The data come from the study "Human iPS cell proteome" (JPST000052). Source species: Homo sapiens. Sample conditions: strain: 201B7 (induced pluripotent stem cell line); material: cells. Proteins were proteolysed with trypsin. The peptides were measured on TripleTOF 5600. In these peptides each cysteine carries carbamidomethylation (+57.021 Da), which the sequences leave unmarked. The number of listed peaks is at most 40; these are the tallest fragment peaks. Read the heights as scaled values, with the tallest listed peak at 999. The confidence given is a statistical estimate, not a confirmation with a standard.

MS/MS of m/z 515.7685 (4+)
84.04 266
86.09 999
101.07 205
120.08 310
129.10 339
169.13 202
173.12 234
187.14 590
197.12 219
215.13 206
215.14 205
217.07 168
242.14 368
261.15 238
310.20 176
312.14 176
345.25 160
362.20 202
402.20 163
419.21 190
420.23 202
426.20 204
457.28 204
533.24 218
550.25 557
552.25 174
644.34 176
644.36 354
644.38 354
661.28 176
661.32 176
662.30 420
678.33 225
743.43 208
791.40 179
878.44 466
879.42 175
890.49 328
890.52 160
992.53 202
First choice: LTLQPVDNSTISLQMGTNK
Estimated probability: 90%
Formula: C87H150N24O31S; Calculated monoisotopic mass: 2059.0620 Da; Precursor mass error: -8.3 ppm; Bonds covered: 7 of 18; Source protein: Calponin-3 (CNN3, Q15417); Protein's organism: Homo sapiens; Precursor neutral mass: 2059.045 Da; Residues whose order the peaks leave open: L1-T2, L3-I11, Q14-M15, N18-K19
Fragment matches: 215.14: b(2); 261.15: y(2); 362.20: y(3); 402.20: y(4)-NH3; 419.21: y(4); 533.24: y(5)-NH3; 678.33: y(6); 791.40: y(7); 878.44: y(8)